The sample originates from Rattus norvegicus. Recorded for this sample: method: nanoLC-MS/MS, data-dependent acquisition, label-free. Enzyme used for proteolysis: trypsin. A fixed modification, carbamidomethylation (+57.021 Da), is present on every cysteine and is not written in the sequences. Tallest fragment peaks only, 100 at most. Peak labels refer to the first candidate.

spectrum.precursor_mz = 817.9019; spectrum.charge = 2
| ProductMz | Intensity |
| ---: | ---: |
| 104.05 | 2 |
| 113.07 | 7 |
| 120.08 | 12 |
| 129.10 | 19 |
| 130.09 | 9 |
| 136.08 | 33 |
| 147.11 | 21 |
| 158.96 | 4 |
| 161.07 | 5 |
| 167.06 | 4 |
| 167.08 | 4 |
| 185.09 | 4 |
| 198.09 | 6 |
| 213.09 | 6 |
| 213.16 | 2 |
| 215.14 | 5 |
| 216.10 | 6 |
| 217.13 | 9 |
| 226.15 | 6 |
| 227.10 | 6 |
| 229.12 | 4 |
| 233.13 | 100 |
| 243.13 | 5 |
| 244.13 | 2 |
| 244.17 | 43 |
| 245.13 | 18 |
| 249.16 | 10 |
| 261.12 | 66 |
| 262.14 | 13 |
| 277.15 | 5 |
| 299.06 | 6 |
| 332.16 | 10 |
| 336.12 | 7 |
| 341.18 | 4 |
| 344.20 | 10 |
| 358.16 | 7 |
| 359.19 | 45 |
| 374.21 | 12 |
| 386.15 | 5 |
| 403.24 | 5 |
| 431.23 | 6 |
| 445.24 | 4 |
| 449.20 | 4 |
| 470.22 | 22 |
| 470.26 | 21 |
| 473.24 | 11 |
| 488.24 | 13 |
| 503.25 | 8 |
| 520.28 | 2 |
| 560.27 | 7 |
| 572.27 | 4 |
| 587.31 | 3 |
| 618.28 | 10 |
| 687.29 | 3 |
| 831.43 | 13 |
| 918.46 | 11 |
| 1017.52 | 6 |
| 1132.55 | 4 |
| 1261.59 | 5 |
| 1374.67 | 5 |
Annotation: 147.11 y1, 262.14 y2, 359.19 y3, 488.24 y4, 587.31 y5, 831.43 y7, 918.46 y8, 1017.52 y9, 1132.55 y10, 1261.59 y11, 1374.67 y12, 261.12 b2, 374.21 b3, 503.25 b4, 618.28 b5, 129.10 y1-H2O, 130.09 y1-NH3, 244.13 y2-H2O, 341.18 y3-H2O, 470.22 y4-H2O, 233.13 a2, 167.08 internal SP-H2O, 185.09 internal SP, 213.09 internal PD, 215.14 internal LE-CO, 217.13 internal PF-CO, 227.10 internal EP, 229.12 internal VE, 243.13 internal LE, 245.13 internal PF, 249.16 internal YL-CO, 277.15 internal YL, 332.16 internal SPF, 344.20 internal PFV, 358.16 internal LED, 431.23 internal VSPF, 473.24 internal PFVE, 120.08 Imm-F, 136.08 Imm-Y
Top candidate: PYLEDVSPFVEPDK - very high
PTMs: none
Molecular formula: C76H111N15O25
Mass error: +1.0 ppm
Intensity explained: 78%
Backbone bonds with an ion: 11 of 13
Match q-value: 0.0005
Observed mass: 1633.789 Da
Termini: one end was not made by the enzyme